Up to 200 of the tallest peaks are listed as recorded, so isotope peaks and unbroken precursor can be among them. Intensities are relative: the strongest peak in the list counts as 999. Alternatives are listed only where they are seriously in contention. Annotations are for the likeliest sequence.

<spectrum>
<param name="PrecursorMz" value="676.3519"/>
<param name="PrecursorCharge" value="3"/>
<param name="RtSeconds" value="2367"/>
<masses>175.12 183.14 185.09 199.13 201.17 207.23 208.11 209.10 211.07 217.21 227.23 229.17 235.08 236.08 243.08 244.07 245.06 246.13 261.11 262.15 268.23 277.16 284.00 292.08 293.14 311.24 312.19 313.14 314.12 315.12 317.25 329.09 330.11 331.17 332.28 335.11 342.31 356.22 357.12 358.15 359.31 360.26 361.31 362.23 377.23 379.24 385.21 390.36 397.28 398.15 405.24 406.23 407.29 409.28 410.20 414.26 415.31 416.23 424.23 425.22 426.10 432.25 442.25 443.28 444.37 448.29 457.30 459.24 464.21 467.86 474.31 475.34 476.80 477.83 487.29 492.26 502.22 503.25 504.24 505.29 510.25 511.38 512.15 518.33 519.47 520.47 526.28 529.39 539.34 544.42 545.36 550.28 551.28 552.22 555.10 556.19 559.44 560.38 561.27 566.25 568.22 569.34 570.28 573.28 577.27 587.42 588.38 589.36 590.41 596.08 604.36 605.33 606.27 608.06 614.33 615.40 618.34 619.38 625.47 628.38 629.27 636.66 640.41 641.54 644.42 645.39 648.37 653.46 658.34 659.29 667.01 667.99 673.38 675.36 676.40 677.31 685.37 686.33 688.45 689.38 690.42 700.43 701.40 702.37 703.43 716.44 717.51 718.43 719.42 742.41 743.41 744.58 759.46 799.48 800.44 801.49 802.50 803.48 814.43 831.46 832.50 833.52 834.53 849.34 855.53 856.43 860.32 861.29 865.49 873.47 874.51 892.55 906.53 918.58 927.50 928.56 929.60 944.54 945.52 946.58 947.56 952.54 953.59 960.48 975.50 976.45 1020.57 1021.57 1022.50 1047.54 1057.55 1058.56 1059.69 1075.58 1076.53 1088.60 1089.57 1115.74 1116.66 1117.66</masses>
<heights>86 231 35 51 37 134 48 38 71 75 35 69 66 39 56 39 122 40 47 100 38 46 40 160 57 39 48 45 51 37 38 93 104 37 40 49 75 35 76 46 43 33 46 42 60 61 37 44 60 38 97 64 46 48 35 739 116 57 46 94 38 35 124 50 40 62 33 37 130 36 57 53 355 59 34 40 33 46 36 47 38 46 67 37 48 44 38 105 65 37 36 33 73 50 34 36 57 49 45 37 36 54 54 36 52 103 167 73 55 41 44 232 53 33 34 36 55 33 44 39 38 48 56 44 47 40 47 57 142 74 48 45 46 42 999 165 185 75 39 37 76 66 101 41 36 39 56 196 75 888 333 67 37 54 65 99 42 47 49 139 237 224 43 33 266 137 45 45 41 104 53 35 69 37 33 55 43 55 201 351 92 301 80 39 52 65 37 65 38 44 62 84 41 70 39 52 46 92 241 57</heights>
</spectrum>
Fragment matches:
  175.12 y1 +R
  317.25 y3 +AA
  414.26 y4 +P
  529.39 y5 +D
  628.38 y6 +V
  685.37 y7 +G
  742.41 y8 +G
  855.53 y9 +I
  952.54 y10 +P
  476.80 y10^2+
  329.09 b3 +QAE
  442.25 b4 +L
  605.33 b5 +Y
  718.43 b6 +L
  831.46 b7 +L
  946.58 b8 +D
  1075.58 b9 +E
  183.14 b2-NH3
  425.22 b4-NH3
  701.40 b6-NH3
  690.42 a6
  415.31 y4 M+1
  443.28 b4 M+1
  606.27 b5 M+1
  686.33 y7 M+1
  702.37 b6-NH3 M+1
  719.42 b6 M+1
  743.41 y8 M+1
  856.43 y9 M+1
  947.56 b8 M+1
  953.59 y10 M+1
  1076.53 b9 M+1
Hits:
1. QAELYLLDEPIGGVDPAAR, probability 99%
Mods: none; Error: -1.6 ppm; Bonds covered: 15 of 18; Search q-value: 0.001; Observed mass: 2026.034 Da; Order taken from the database: Q1-E3

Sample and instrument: Conditions of this sample: organism: enrichment culture (Acetobacterium wieringae and Comamonas sp.); material: cells; medium: H2/bicarbonate minimal medium; treatment: no isoprene; time: 10 days. Enzyme: trypsin. Acquisition details: instrument Orbitrap Fusion Lumos, fragmentation HCD. Fragment masses are of low resolution, good to about 0.5 m/z.